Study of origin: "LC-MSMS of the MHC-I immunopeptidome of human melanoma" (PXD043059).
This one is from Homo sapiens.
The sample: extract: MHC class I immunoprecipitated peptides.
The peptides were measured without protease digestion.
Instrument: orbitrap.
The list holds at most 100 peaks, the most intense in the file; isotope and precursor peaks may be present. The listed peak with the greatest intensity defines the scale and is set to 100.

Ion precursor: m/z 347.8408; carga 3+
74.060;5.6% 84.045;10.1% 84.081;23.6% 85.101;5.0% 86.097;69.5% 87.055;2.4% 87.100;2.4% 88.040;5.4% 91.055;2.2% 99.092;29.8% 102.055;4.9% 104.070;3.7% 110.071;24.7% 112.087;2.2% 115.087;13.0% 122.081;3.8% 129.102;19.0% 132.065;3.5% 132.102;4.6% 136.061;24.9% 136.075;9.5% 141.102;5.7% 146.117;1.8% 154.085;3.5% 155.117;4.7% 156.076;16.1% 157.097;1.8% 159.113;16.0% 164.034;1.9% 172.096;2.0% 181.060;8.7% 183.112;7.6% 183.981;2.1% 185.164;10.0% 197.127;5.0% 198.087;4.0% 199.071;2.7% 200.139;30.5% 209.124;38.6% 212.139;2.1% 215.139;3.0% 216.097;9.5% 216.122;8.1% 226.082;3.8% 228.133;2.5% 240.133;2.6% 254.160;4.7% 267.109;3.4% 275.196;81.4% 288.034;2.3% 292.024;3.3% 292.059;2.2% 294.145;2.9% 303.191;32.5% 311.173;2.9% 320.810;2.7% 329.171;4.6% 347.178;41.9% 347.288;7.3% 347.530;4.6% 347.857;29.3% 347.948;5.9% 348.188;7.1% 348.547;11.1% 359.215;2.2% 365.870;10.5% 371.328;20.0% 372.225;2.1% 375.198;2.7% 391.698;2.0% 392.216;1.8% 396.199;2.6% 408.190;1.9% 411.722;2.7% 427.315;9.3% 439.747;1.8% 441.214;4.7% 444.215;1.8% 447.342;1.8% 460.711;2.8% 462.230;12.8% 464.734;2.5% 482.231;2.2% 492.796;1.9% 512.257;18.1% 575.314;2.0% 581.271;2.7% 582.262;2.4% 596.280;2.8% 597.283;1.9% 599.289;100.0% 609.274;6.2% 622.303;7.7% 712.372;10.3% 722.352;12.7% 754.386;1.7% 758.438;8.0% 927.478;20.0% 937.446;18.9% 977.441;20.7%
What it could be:
  SQNISAREH (99%)
Calculated monoisotopic mass: 1040.4999 Da; Precursor error: +0.6 ppm; Bond coverage: 5 of 8; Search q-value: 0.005; Source protein: WD repeat-containing protein 11 (WDR11, Q9BZH6); Protein positions: 670-678; Observed mass: 1040.501 Da; Residues whose order the peaks leave open: S1-Q2, A6-E8
Peak assignments: 599.29: y5 | 86.10: imm(L/I) | 110.07: imm(H) | 937.45: y8-NH3 | 512.26: y4 | 156.08: y1 | 712.37: y6 | 84.05: imm(E-H2O) | 216.10: b2 | 102.06: imm(E) | 198.09: b2-H2O | 267.11: y2-H2O | 199.07: b2-NH3 | 87.06: imm(N) | 87.10: imm(L/I) iso1 | 582.26: y5-NH3 | 112.09: imm(R-NH3)